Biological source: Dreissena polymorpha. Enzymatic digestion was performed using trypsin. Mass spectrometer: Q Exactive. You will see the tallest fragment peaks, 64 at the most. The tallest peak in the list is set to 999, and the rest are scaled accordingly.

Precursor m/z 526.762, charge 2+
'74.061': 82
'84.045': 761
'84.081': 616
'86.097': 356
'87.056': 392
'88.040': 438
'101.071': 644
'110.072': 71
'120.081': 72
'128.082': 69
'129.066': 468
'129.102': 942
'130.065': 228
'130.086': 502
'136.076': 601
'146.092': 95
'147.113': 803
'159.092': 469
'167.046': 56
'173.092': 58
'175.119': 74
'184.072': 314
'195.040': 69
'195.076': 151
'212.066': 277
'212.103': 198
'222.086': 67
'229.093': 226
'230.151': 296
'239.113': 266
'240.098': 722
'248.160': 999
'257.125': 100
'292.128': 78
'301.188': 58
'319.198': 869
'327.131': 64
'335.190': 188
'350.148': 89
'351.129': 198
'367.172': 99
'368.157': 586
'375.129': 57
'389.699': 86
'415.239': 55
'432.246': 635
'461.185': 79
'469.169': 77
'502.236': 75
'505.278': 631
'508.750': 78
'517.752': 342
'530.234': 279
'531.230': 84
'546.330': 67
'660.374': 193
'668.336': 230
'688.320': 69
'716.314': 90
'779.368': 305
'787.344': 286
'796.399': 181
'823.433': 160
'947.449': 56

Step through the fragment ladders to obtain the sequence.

The precursor ion (m/z 526.762, charge 2+) has a neutral mass of 1051.509 Da.

From the C-terminus, the y series, with water plus one proton (19.018) as its origin:
y1 147.113: +128.095 = K
y2 248.160: +101.047 = T
y3 319.198: +71.038 = A
y4 505.278: +186.080 = W
y5 668.336: +163.058 = Y
y6 796.399: +128.063 = Q
Step from the final y ion to the whole peptide (MH+): 256.12 = tentatively Q + Q

Sequence with mass gaps: <gap 256.12>QYWATK.

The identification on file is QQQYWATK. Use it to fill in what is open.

256.12: QQ, 256.117 by calculation
The whole peptide comes to 1051.509 Da, against 1051.509 measured.

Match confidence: 99%
Assignments:
| m/z | ion |
|---|---|
| 248.160 | y(2)+ |
| 129.102 | y(1)-H2O+ |
| 319.198 | y(3)+ |
| 147.113 | y(1)+ |
| 84.045 | immonium Q-NH3 |
| 240.098 | b(2)-NH3+ |
| 101.071 | a(1)+ |
| 505.278 | y(4)+ |
| 84.081 | immonium K-NH3 |
| 136.076 | immonium Y |
| 368.157 | b(3)-NH3+ |
| 130.086 | y(1)-NH3+ |
| 159.092 | immonium W |
| 517.752 | p-H2O++ |
| 779.368 | y(6)-NH3+ |
| 230.151 | y(2)-H2O+ |
| 787.344 | b(6)-H2O+ |
| 530.234 | b(4)-H2O+ |
| 239.113 | b(2)-H2O+ |
| 668.336 | y(5)+ |
| 796.399 | y(6)+ |
| 257.125 | b(2)+ |
| 367.172 | b(3)-H2O+ |
| 716.314 | b(5)-H2O+ |
| 350.148 | internal YW |
| 389.699 | y(6)-H2O++ |
| 74.061 | immonium T |
| 292.128 | internal QY |
| 173.092 | internal AT |
| 301.188 | y(3)-H2O+ |